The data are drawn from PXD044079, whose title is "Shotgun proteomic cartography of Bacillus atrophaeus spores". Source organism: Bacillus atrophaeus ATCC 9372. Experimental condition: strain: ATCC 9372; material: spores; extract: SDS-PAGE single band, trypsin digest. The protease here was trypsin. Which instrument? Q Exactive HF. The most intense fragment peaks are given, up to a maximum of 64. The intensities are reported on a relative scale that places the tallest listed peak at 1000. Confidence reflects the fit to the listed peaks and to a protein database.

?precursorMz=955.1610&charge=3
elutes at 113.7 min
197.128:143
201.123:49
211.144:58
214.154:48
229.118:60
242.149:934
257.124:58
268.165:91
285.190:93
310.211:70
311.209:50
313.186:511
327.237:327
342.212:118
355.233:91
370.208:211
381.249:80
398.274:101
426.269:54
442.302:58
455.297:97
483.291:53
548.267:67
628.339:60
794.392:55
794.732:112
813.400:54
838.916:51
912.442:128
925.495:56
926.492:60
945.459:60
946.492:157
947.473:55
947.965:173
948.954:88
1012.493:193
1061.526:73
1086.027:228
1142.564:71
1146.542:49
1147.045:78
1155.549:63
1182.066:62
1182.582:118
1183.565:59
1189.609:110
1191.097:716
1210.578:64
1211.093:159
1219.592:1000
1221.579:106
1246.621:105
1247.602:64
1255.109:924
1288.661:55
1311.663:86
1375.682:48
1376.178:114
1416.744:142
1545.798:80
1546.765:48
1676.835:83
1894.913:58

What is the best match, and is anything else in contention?
1) IGAIAGPLFEAFMEGAVKDRLENSEAK (almost certain, 99%)

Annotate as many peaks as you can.
548.267 (y5), 946.492 (y8), 1061.526 (y9), 1189.609 (y10), 1288.661 (y11), 1416.744 (y13), 1545.798 (y14), 1676.835 (y15), 838.916 (y15++), 912.442 (y16++), 1894.913 (y17), 947.965 (y17++), 1012.493 (y18++), 1086.027 (y19++), 1142.564 (y20++), 1191.097 (y21++), 1219.592 (y22++), 1255.109 (y23++), 1311.663 (y24++), 1375.682 (y26++), 242.149 (b3), 355.233 (b4), 426.269 (b5), 483.291 (b6), 201.123 (y2-NH3), 1182.066 (y21-H2O++), 1182.582 (y21-NH3++), 1210.578 (y22-H2O++), 1211.093 (y22-NH3++), 1246.621 (y23-NH3++), 214.154 (a3), 327.237 (a4), 398.274 (a5), 455.297 (a6), 211.144 (internal PL), 268.165 (internal GPL), 313.186 (internal GAIA), 1376.178 (y26++ 13C)

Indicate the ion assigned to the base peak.
m/z 1219.592 is due to y22++, that is, the last 22 residues (GPLFEAFMEGAVKDRLENSEAK), charge 2+.

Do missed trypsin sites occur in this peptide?
Number missed: 2, directly after K18 and R20.

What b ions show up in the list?
b3, b4, b5 and b6.